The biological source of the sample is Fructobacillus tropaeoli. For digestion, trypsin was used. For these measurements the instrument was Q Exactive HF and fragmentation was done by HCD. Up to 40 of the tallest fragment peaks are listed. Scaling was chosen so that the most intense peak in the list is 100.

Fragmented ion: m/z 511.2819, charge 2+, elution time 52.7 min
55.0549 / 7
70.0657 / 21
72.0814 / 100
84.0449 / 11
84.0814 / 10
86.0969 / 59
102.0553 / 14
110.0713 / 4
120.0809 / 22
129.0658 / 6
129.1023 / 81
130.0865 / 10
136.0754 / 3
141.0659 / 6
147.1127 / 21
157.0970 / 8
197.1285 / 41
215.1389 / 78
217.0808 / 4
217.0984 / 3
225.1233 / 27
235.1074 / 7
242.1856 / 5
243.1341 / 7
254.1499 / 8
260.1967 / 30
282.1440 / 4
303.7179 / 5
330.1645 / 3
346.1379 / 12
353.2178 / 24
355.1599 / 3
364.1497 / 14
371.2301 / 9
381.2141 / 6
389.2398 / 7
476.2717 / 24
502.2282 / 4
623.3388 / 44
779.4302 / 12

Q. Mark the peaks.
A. Imm-V 72.0814, Imm-E-H2O 84.0449, Imm-K-NH3 84.0814, Imm-L/I 86.0969, a(1) 102.0553, Imm-F 120.0809, y(1)-H2O 129.1023, y(1)-NH3 130.0865, y(1) 147.1127, int(GV) 157.0970, a(2) 215.1389, int(SE) 217.0808, int(FS-H2O) 217.0984, b(2)-H2O 225.1233, int(FS) 235.1074, y(2)-H2O 242.1856, b(2) 243.1341, y(2) 260.1967, b(3)-H2O 282.1440, int(SEL) 330.1645, int(FSE-H2O) 346.1379, int(FSE) 364.1497, y(3)-H2O 371.2301, b(4)-H2O 381.2141, y(3) 389.2398, y(4) 476.2717, y(5) 623.3388, y(7) 779.4302

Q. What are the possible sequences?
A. ELGVFSELK
P(correct): 0.99

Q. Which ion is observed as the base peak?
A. The ion observed at m/z 72.0814 is Imm-V. It represents the immonium ion of valine.

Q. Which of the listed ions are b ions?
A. b2.